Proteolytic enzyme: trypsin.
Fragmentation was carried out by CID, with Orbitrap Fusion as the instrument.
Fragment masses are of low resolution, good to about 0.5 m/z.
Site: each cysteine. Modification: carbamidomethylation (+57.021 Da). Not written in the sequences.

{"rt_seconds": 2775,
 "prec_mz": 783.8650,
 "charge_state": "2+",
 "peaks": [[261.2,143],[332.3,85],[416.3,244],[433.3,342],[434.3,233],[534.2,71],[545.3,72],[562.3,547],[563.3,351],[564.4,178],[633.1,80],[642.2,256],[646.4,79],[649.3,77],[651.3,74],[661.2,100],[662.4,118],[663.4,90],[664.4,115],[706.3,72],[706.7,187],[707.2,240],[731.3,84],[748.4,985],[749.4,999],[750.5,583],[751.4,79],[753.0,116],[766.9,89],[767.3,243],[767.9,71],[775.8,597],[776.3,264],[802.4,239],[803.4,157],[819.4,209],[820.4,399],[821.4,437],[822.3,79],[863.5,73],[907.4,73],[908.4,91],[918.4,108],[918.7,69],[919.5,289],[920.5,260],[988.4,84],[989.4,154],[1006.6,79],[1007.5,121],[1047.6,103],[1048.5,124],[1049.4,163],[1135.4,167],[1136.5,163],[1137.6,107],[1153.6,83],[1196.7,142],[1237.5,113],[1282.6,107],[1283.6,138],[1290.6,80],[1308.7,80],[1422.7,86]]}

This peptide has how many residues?
It contains 15 residues.

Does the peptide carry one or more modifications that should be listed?
Yes, the peptide has oxidation on M5.

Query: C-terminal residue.
Lysine (K)

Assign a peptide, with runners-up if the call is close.
GVESM(ox)EGISVETANK (prob. 99%)

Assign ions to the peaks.
261.2 (y2), 332.3 (y3), 416.3 (y4-NH3), 433.3 (y4), 545.3 (y5-NH3), 562.3 (y5), 649.3 (b6), 661.2 (y6), 706.3 (b7), 748.4 (y7), 775.8 (parent-NH3++), 819.4 (b8), 918.7 (y9), 1047.6 (y10)